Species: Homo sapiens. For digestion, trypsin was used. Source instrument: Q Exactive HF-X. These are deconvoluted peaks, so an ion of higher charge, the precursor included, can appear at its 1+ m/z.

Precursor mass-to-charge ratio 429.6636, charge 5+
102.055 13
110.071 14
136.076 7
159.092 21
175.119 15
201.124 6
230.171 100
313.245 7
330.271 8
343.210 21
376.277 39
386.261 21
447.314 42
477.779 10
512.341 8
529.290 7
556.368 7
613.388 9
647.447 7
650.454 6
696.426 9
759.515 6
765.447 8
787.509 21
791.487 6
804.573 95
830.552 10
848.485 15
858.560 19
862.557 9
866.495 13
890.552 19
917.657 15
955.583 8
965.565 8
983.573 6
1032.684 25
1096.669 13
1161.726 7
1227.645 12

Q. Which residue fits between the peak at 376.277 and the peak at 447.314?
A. A gap of 71.037 fits alanine (A), residue mass 71.037.

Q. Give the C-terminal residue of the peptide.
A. Lysine (K)

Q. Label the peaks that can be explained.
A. 102.055 is immonium E, 230.171 is tag ion, 376.277 is y1, 447.314 is y2, 512.341 is internal PK[TMT6plex]G, 556.368 is b3, 613.388 is b4, 696.426 is internal PK[TMT6plex]GPS, 804.573 is y3, 866.495 is b7-H2O, 917.657 is y4, 955.583 is a8, 965.565 is b8-H2O, 983.573 is b8, 1032.684 is y5, 1161.726 is y6, 1227.645 is b10

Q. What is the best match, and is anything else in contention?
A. TPK[TMT6plex]GPSSVEDIK[TMT6plex]AK[TMT6plex], probability 0.99

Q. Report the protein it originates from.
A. Nucleophosmin (NPM1, P06748), residues 237 to 250.

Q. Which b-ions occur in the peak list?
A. b3, b4, b8 and b10.

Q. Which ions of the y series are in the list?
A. y1, y2, y3, y4, y5 and y6.

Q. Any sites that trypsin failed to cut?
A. The peptide has 2, after K3 and K12.